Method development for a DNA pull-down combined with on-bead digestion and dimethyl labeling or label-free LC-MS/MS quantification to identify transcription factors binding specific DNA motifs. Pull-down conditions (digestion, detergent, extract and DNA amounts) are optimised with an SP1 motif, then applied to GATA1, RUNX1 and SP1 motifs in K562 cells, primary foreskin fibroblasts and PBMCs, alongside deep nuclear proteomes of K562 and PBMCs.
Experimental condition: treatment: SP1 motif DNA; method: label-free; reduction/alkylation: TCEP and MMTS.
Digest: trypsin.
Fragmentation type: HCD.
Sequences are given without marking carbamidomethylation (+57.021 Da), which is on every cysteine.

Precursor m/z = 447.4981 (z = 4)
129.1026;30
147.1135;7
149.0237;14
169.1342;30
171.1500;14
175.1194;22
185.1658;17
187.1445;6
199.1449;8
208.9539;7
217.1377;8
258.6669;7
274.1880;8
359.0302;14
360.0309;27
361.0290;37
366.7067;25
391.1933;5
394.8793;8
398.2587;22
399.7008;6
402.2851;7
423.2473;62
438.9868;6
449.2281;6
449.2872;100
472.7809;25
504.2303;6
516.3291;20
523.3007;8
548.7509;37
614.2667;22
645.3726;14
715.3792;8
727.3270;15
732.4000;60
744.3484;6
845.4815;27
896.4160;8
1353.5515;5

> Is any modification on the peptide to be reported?
No, none.

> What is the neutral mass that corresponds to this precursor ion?
1785.963 Da = 4 × (m/z − 1.00728).

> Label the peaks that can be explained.
175.12 y1 | 274.19 y2 | 402.29 y3 | 516.33 y4 | 258.67 y4++ | 645.37 y5 | 732.40 y6 | 366.71 y6++ | 845.48 y7 | 423.25 y7++ | 472.78 y8++ | 129.10 b2++ | 744.35 b6 | 715.38 y6-NH3 | 727.33 b6-NH3 | 171.15 internal VV-CO | 199.14 internal VV

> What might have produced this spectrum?
KKDNEEVVLSENKVR
Conf.: 99%

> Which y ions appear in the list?
y1, y2, y3, y4, y5, y6, y7 and y8.